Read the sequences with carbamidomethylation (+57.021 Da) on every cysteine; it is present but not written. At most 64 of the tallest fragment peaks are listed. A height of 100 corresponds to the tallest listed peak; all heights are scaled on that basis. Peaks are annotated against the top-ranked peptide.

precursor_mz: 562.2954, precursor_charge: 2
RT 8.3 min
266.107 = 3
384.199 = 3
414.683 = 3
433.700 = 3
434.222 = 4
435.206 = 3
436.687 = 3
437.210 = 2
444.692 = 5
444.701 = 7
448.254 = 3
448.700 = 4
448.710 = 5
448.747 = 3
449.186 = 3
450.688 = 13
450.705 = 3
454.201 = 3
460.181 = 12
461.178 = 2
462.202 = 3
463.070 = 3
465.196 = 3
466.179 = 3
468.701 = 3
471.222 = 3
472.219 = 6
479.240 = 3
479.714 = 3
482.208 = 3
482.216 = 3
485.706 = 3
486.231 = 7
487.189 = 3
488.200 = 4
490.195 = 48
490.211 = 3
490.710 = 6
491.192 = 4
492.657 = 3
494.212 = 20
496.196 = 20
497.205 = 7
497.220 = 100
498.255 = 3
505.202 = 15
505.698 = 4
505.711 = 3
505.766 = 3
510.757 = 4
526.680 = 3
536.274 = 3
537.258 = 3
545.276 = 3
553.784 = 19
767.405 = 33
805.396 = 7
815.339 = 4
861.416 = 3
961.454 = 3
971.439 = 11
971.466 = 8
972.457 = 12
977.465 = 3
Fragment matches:
434.222,y4
767.405,y7 +PVH
384.199,y7 2+
448.254,y8 2+ +K
805.396,b7
977.465,b9 +AT
437.210,b4-NH3
536.274,b5-NH3
553.784,precursor-NH3 2+
Ranked matches:
1. NNKPVHDATK, 0.98
Modifications: none
Calculated mass: 1122.5782 Da
Error: -1.7 ppm
Share of listed intensity explained: 15%
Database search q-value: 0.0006
Residues whose order the peaks leave open: P4-H6, A8-T9

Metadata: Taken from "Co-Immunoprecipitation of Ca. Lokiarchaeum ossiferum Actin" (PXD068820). The sample comes from Candidatus Lokiarchaeum ossiferum. Recorded for this sample: material: formaldehyde-crosslinked cell lysate; treatment: anti-Lokiactin antibody pull-down; extract: immunoprecipitation, on-bead digest. Cleavage enzyme: trypsin. Instrument | timsTOF HT.